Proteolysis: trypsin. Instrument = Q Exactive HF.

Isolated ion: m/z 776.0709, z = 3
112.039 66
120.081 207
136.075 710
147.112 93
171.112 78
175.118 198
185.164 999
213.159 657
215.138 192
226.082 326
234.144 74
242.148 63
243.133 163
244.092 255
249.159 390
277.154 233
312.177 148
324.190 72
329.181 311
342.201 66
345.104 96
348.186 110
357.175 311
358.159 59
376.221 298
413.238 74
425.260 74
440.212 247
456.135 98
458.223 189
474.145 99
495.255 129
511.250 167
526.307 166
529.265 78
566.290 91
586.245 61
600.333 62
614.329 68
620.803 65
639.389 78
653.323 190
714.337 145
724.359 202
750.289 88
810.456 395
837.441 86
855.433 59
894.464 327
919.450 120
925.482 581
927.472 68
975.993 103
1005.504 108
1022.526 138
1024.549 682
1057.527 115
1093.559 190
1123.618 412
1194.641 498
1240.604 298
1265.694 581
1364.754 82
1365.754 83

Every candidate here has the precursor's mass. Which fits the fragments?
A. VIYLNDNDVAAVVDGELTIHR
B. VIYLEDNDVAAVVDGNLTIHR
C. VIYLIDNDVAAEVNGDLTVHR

Option: B; peptide: VIYLEDNDVAAVVDGNLTIHR. For the b and y ions, the match counts are 11 for A, 16 for B and 7 for C.

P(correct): 99%
Marked peaks: 136.075 (imm(Y)), 171.112 (internal-VA), 175.118 (y1), 185.164 (a2), 213.159 (b2), 215.138 (internal-LT), 242.148 (internal-VAA), 243.133 (internal-LE), 249.159 (internal-IY-28), 277.154 (internal-IY), 312.177 (y2), 329.181 (internal-NLT), 345.104 (internal-DND), 357.175 (internal-DVAA), 358.159 (internal-LED), 376.221 (b3), 425.260 (y3), 474.145 (internal-EDND), 526.307 (y4), 600.333 (b5-18), 639.389 (y5), 810.456 (y7), 919.450 (y17^2), 925.482 (y8), 975.993 (y18^2), 1024.549 (y9), 1057.527 (y19^2), 1123.618 (y10), 1265.694 (y12), 1364.754 (y13), 1365.754 (y13 isotope)